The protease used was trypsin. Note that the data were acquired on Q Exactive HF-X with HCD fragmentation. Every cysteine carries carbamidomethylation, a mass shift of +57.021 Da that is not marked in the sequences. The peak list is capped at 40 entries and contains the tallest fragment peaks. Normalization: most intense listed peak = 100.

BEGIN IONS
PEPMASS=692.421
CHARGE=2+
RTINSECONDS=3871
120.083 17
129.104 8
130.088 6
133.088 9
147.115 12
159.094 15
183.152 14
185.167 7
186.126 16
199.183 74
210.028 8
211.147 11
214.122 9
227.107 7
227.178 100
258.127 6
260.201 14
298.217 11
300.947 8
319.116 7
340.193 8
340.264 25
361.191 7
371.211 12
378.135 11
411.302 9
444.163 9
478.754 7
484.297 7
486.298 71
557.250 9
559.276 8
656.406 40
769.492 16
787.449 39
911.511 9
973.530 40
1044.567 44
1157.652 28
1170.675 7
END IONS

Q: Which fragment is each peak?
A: y1 (147.115), y2 (260.201), y4 (486.298), y6 (656.406), y7 (787.449), y8 (973.530), y9 (1044.567), y10 (1157.652), b2 (227.178), b3 (340.264), b4 (411.302), y1-H2O (129.104), y1-NH3 (130.088), y8-NH3^2 (478.754), a2 (199.183), int LP-CO (183.152), int LP (211.147), int PE (227.107), int AW (258.127), int LIA (298.217), int LPE (340.193), int IAW (371.211), int LIAW (484.297), immonium W (159.094)

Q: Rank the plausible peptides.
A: {"ILIAWMGLPEIK": "high, 90%"}

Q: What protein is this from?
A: Sucrose-6-phosphate hydrolase (RAK27_02520, A0AAW9JPM2, Carnobacterium maltaromaticum), residues 299 to 310.

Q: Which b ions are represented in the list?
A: b2, b3 and b4.

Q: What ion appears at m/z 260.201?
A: m/z 260.201 represents y2, namely the last 2 residues (IK), charge 1+.